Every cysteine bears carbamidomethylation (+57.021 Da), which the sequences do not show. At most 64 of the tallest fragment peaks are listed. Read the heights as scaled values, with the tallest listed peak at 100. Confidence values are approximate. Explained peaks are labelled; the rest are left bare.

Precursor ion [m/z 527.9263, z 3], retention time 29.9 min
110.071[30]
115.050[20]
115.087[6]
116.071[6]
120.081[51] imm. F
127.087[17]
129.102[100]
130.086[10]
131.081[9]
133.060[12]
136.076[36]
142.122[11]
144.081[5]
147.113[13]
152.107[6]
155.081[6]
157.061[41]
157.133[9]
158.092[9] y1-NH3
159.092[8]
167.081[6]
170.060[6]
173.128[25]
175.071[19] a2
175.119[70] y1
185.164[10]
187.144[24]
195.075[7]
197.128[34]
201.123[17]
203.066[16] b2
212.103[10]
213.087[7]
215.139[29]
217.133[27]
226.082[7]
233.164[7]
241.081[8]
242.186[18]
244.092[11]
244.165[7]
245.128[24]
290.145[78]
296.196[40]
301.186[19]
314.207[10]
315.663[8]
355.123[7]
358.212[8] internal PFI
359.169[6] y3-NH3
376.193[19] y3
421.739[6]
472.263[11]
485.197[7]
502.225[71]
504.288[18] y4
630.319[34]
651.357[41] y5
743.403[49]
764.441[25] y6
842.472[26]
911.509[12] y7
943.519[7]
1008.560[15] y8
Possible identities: {"SDQENPFIFKSNR": "99%"}
Modified residues: none
Formula: C69H104N20O23
Monoisotopic mass: 1580.7583 Da
Precursor error: -0.8 ppm
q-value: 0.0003
Observed mass: 1580.757 Da
Residues the ladder does not order: S1-D2, Q3-N5, S11-N12

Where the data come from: Enzyme used for proteolysis: trypsin. Peptides were fragmented with HCD.